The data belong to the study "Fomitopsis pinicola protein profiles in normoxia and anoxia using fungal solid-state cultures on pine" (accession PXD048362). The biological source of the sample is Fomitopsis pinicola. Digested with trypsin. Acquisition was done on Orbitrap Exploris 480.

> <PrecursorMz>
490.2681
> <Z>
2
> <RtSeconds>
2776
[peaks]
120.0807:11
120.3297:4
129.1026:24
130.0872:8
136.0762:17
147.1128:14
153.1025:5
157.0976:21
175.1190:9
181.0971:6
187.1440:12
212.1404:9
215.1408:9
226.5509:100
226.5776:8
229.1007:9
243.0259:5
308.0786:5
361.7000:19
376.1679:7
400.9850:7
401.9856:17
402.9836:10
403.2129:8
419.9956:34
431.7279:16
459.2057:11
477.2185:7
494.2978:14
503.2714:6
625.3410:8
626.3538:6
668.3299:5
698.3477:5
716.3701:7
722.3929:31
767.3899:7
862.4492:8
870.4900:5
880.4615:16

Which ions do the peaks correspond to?
722.39 is y6; 129.10 is a2; 157.10 is b2; 361.70 is y6++; 431.73 is y8-H2O++; 880.46 is y8; 147.11 is y1; 494.30 is y4; 120.08 is immonium F; 625.34 is y5; 130.09 is y1-NH3; 862.45 is y8-H2O; 376.17 is internal PMF; 477.22 is internal TPMF

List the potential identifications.
VGTPMFTVK (99%)

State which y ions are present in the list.
y1, y4, y5, y6 and y8.

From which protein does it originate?
Elongation factor 2 (DAEQUDRAFT_15635, A0A165UIW9, Daedalea quercina), residues 761 to 769; the same sequence is also encoded elsewhere (other genes: 1).